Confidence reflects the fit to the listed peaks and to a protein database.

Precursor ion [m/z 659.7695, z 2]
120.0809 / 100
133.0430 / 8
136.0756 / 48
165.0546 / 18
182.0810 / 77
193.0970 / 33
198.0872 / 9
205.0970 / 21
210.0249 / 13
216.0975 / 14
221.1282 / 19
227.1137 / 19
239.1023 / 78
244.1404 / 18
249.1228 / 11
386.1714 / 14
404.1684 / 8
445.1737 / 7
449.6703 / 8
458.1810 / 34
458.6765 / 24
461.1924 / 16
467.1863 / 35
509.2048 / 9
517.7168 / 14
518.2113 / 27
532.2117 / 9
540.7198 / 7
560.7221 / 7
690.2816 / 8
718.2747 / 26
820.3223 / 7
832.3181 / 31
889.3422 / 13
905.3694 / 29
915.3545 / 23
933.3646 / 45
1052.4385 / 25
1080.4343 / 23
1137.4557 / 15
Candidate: SRC[Carbamidomethyl]GPC[Carbamidomethyl]NTFGY
How sure: near certain, 99%
Could also be: nothing close
Mods: carbamidomethylation on C3 and carbamidomethylation on C6; Chemical formula: C54H79N17O18S2; Monoisotopic mass: 1317.5230 Da; Mass error: +1.1 ppm; Bonds covered: 8 of 10; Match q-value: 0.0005; Observed mass: 1317.524 Da; Residues the ladder does not order: S1-R2, P5-C6
Peaks accounted for:
120.0809 / 100 (F immonium)
133.0430 / 8 (C(cam) immonium)
136.0756 / 48 (Y immonium)
165.0546 / 18 (n/a)
182.0810 / 77 (y1)
193.0970 / 33 (n/a)
198.0872 / 9 (int NT-18)
205.0970 / 21 (int FG)
210.0249 / 13 (n/a)
216.0975 / 14 (int NT)
221.1282 / 19 (int TF-28)
227.1137 / 19 (b2-17)
239.1023 / 78 (y2)
244.1404 / 18 (b2)
249.1228 / 11 (int TF)
386.1714 / 14 (y3)
404.1684 / 8 (b3)
445.1737 / 7 (n/a)
449.6703 / 8 (n/a)
458.1810 / 34 (b8-18^2+)
458.6765 / 24 (b8-17^2+)
461.1924 / 16 (b4)
467.1863 / 35 (b8^2+)
509.2048 / 9 (n/a)
517.7168 / 14 (n/a)
518.2113 / 27 (n/a)
532.2117 / 9 (b9-17^2+)
540.7198 / 7 (b9^2+)
560.7221 / 7 (b10-17^2+)
690.2816 / 8 (a6)
718.2747 / 26 (b6)
820.3223 / 7 (n/a)
832.3181 / 31 (b7)
889.3422 / 13 (n/a)
905.3694 / 29 (a8)
915.3545 / 23 (n/a)
933.3646 / 45 (b8)
1052.4385 / 25 (a9)
1080.4343 / 23 (b9)
1137.4557 / 15 (b10)

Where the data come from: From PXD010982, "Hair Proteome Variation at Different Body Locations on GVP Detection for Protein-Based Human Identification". Taxon: Homo sapiens. Sample conditions: material: hair. The peptides come from proteins digested with trypsin. Instrument and fragmentation method: Q Exactive, HCD.